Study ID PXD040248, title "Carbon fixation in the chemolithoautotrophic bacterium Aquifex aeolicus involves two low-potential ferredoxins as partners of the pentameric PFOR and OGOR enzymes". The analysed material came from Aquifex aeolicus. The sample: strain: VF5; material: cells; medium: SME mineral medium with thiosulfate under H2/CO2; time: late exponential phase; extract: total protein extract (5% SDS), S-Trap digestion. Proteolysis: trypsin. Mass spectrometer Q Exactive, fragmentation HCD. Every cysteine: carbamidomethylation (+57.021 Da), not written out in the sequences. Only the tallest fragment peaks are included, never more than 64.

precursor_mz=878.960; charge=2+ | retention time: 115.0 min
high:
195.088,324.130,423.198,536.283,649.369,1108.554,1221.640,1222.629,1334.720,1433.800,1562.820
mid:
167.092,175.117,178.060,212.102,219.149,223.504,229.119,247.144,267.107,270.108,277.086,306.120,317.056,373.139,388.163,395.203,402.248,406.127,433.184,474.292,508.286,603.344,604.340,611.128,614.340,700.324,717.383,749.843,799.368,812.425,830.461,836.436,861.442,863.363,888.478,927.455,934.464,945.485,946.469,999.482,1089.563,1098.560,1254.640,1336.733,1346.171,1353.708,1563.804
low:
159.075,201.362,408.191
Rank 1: GHEVLLYDINEEVVK (0.99)
Modifications: none
Calculated monoisotopic mass: 1755.9043 Da
Explained intensity: 65%
Bond coverage: 10 of 14
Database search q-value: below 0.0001
Protein: Glycerol-3-phosphate dehydrogenase [NAD(P)+] (gpsA, O67555)
Neutral mass: 1755.905 Da
Explained peaks:
474.29: y4
603.34: y5 +E
717.38: y6 +N
830.46: y7 +I
945.49: y8 +D
1108.55: y9 +Y
1221.64: y10 +L
1334.72: y11 +L
1433.80: y12 +V
1562.82: y13 +E
195.09: b2 +GH
324.13: b3 +E
423.20: b4 +V
536.28: b5 +L
649.37: b6 +L
812.43: b7 +Y
927.46: b8 +D
306.12: b3-H2O
167.09: a2
395.20: a4
508.29: a5
229.12: EV internal
267.11: HE internal
Probable second peptide in the scan: M[Oxidation]EEVGVVYYVGDGVAR (2+), giving y1 175.12, b2 277.09, y4 402.25, b3 406.13, y10 1098.56, y12 1254.64, y13 1353.71